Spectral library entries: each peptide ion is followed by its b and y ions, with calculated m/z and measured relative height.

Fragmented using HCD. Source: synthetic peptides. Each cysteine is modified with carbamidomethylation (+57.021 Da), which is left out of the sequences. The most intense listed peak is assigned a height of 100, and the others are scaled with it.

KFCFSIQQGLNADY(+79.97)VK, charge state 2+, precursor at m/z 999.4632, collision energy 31
147.113	33	y1
246.181	20	y2
276.171	16	b2
436.201	20	b3
489.211	58	y3
548.766	11	b9²⁺
583.270	31	b4
604.238	55	y4
670.302	15	b5
675.275	49	y5
783.386	46	b6
789.318	63	y6
902.402	12	y7
911.444	35	b7
959.423	100	y8
1039.503	15	b8
1209.609	31	b10
1328.625	36	y11
1415.657	52	y12

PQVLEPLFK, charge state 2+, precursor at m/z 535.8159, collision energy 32
147.113	57	y1
226.119	100	b2
294.181	41	y2
325.187	27	b3
373.726	2	y6²⁺
407.265	8	y3
438.271	7	b4
504.318	78	y4
567.314	20	b5
633.361	13	y5
664.366	4	b6
746.445	35	y6
777.451	7	b7
845.513	62	y7
973.572	16	y8

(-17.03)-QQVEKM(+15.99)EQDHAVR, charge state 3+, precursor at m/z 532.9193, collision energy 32
175.119	38	y1
240.098	100	b2
241.645	43	y4²⁺
274.187	17	y2
299.159	11	y5²⁺
339.166	52	b3
345.224	55	y3
427.709	11	y7²⁺
468.209	12	b4
482.283	65	y4
501.227	34	y8²⁺
565.275	75	y9²⁺
597.310	50	y5
629.796	61	y10²⁺
679.330	44	y11²⁺
725.369	20	y6
743.339	10	b6
854.411	16	y7
872.382	6	b7
1001.447	6	y8
1115.467	6	b9

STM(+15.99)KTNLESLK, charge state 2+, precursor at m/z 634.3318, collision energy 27
147.113	36	y1
189.087	14	b2
260.197	18	y2
336.122	8	b3
347.229	36	y3
396.700	4	b7²⁺
464.217	10	b4
466.774	6	y8²⁺
476.271	12	y4
504.737	7	b9²⁺
540.292	100	y9²⁺
565.265	8	b5
589.356	8	y5
590.816	26	y10²⁺
679.308	4	b6
703.398	27	y6
792.392	7	b7
804.446	96	y7
921.435	11	b8
932.541	62	y8
1008.467	14	b9
1079.577	20	y9
1121.551	15	b10

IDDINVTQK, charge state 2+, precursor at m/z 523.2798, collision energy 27
147.113	9	y1
229.118	64	b2
275.171	9	y2
344.145	51	b3
376.219	36	y3
457.229	4	b4
475.287	13	y4
571.272	2	b5
589.330	61	y5
670.341	3	b6
702.414	23	y6
817.441	91	y7
932.468	100	y8

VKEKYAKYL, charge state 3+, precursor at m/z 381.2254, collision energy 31
132.102	50	y1
228.171	18	b2
243.158	4	b4²⁺
295.165	79	y2
324.689	4	b5²⁺
329.184	10	y5²⁺
357.213	19	b3
360.208	3	b6²⁺
393.231	14	y6²⁺
423.260	38	y3
424.255	20	b7²⁺
457.753	11	y7²⁺
485.308	7	b4
494.297	39	y4
505.787	9	b8²⁺
521.800	100	y8²⁺
657.361	26	y5
785.456	19	y6
847.504	6	b7
914.498	13	y7

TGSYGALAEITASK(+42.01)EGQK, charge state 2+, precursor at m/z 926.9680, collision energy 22
147.113	8	y1
246.108	3	b3
275.171	2	y2
332.193	19	y3
409.172	2	b4
461.235	13	y4
466.193	2	b5
537.230	19	b6
631.341	15	y5
650.314	35	b7
718.373	51	y6
721.352	29	b8
722.886	2	y14²⁺
789.410	42	y7
804.417	18	y15²⁺
847.933	11	y16²⁺
850.394	36	b9
890.458	85	y8
963.478	32	b10
1003.542	55	y9
1064.526	18	b11
1132.584	82	y10
1135.563	14	b12
1203.622	100	y11
1222.595	6	b13
1316.706	46	y12
1387.743	12	y13
1392.701	3	b14
1444.764	20	y14
1521.743	8	b15
1706.823	2	b17